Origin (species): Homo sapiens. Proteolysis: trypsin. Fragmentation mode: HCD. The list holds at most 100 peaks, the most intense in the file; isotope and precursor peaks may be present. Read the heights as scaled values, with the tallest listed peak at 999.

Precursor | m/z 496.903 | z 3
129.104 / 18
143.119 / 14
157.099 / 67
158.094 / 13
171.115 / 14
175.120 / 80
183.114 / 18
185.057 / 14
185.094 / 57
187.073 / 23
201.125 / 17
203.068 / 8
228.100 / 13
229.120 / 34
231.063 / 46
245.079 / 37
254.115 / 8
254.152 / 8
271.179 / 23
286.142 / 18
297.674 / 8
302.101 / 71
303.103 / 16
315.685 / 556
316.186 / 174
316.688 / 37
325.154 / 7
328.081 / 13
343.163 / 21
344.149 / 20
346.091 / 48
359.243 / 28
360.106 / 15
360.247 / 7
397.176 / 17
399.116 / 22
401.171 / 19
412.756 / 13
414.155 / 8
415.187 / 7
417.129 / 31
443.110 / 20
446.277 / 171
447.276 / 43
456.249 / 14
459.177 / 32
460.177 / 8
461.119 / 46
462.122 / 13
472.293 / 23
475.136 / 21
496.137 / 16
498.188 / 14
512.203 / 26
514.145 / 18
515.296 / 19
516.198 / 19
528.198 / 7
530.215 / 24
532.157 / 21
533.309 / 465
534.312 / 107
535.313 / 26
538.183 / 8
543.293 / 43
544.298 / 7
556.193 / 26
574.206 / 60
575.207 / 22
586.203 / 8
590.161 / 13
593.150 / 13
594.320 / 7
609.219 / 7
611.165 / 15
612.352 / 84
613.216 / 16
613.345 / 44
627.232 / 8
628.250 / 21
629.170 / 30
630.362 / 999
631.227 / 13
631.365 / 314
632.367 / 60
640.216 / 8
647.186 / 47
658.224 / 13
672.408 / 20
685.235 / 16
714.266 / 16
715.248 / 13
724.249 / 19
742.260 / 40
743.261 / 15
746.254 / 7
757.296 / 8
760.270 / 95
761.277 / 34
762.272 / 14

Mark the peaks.
175.12 -> y1 +R, 359.24 -> y3 +AL, 446.28 -> y4 +S, 533.31 -> y5 +S, 630.36 -> y6 +P, 315.69 -> y6^2, 229.12 -> b2 +LD, 344.15 -> b3 +D, 459.18 -> b4 +D, 574.21 -> b5 +D, 760.27 -> b7 +EG, 158.09 -> y1-NH3, 271.18 -> y2-NH3, 515.30 -> y5-H2O, 612.35 -> y6-H2O, 556.19 -> b5-H2O, 685.24 -> b6-H2O, 742.26 -> b7-H2O, 201.13 -> a2, 129.10 -> internal GV-CO, 157.10 -> internal GV, 185.09 -> internal PS, 187.07 -> internal EG, 203.07 -> internal DD-CO, 231.06 -> internal DD, 245.08 -> internal DE, 254.15 -> internal GVP, 286.14 -> internal EGV, 302.10 -> internal DEG, 343.16 -> internal PSSA, 346.09 -> internal DDD, 360.11 -> internal DDE, 401.17 -> internal DEGV, 417.13 -> internal DDEG, 456.25 -> internal PSSAL, 461.12 -> internal DDDD, 475.14 -> internal DDDE, 303.10 -> internal DEG M+1, 316.19 -> y6^2 M+1, 316.69 -> y6^2 M+2, 360.25 -> y3 M+1, 447.28 -> y4 M+1, 460.18 -> b4 M+1, 462.12 -> internal DDDD M+1, 534.31 -> y5 M+1, 535.31 -> y5 M+2, 575.21 -> b5 M+1, 631.37 -> y6 M+1, 632.37 -> y6 M+2, 743.26 -> b7-H2O M+1, 761.28 -> b7 M+1

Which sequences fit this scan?
  LDDDDEGVPSSALR - confident, 99%

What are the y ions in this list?
y1, y3, y4, y5 and y6.

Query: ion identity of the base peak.
The peak at m/z 630.362 belongs to y6, i.e. the last 6 residues (PSSALR), charge 1+.